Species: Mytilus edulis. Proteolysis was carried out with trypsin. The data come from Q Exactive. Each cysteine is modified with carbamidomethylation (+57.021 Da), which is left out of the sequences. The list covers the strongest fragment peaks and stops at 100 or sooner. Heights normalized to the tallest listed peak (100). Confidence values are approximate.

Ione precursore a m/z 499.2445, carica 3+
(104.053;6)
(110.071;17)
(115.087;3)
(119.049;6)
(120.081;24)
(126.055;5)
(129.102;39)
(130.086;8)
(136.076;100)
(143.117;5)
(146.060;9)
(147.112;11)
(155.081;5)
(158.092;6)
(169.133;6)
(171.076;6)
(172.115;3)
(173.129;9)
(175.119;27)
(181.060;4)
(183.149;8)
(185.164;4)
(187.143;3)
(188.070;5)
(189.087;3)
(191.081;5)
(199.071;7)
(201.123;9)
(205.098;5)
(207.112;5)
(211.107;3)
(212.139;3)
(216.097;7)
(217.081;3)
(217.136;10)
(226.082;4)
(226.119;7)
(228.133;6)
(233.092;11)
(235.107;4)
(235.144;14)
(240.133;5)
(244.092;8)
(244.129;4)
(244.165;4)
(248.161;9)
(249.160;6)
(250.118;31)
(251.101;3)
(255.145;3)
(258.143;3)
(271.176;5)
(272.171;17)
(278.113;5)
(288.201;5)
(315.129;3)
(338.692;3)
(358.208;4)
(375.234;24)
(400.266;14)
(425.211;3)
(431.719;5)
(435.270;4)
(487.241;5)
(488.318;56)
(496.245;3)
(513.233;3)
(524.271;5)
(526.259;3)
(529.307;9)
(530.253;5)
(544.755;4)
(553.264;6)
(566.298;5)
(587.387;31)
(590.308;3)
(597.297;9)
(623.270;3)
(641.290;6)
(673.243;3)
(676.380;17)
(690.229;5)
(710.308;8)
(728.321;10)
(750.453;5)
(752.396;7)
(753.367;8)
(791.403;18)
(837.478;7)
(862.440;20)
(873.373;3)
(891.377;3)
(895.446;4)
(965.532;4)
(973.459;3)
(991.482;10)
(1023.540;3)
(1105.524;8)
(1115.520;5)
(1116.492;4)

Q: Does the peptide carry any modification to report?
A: Negative.

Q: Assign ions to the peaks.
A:
m/z 175.119: y1
m/z 272.171: y2
m/z 400.266: y3
m/z 529.307: y4
m/z 676.380: y5
m/z 338.692: y5++
m/z 791.403: y6
m/z 862.440: y7
m/z 431.719: y7++
m/z 991.482: y8
m/z 496.245: y8++
m/z 1105.524: y9
m/z 553.264: y9++
m/z 278.113: b2
m/z 158.092: y1-NH3
m/z 255.145: y2-NH3
m/z 487.241: y8-H2O++
m/z 544.755: y9-NH3++
m/z 250.118: a2
m/z 315.129: NEA internal
m/z 120.081: immonium F
m/z 136.076: immonium Y

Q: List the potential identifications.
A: NYINEADFEKPR
Estimated confidence: 0.99
Other contenders: none close

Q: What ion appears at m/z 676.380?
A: m/z: 676.380 | Ion: y5 | Description: the last 5 residues (FEKPR), charge 1+